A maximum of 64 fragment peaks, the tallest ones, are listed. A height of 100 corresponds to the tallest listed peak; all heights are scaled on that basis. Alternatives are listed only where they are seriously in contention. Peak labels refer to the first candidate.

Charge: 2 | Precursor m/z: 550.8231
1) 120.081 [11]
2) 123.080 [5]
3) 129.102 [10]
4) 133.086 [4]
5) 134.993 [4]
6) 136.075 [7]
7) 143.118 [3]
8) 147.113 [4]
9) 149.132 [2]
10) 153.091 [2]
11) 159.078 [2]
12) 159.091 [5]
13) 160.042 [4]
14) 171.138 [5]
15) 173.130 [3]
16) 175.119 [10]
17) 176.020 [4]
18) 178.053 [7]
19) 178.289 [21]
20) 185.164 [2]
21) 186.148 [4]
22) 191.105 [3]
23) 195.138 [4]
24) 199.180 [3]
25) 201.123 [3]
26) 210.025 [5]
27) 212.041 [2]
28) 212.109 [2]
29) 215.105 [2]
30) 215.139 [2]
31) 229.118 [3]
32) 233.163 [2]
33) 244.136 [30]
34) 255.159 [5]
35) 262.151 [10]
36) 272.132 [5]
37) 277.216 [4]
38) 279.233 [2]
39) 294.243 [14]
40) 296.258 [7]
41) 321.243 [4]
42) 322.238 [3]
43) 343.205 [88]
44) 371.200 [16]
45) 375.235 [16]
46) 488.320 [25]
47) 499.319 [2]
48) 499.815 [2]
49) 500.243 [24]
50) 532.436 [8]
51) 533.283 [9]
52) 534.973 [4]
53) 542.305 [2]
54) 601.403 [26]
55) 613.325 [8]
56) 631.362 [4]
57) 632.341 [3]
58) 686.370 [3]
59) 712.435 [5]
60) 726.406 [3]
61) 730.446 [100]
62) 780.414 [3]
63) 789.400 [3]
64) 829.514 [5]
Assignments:
y1	175.119
a2	244.136
b2	272.132
y3	375.235
y4	488.320
b4	500.243
prec-17^2+	542.305
y5	601.403
b5	613.325
b6	726.406
y7	829.514
Candidates:
1) RDLDLLSLR [0.95]
Theoretical neutral mass: 1099.6350 Da
Precursor mass error: -3.0 ppm
Intensity explained: 26%
Backbone bonds with an ion: 5 of 8
Source protein: Envelope protein (5730471H19Rik, Q3UZF4)
Position in protein: 450-458
Organism: Mus musculus

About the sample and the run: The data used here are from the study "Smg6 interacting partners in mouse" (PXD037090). Taxonomy: Mus musculus. Conditions of this sample: material: chromatoid body from testis; genotype: Smg6 germ-cell conditional knockout (Ngn3-Cre); extract: DDX4 immunoprecipitation (chromatoid body isolation). The peptides result from digestion with trypsin. The fragmentation method was HCD, and the measurements were made on LTQ Orbitrap Elite.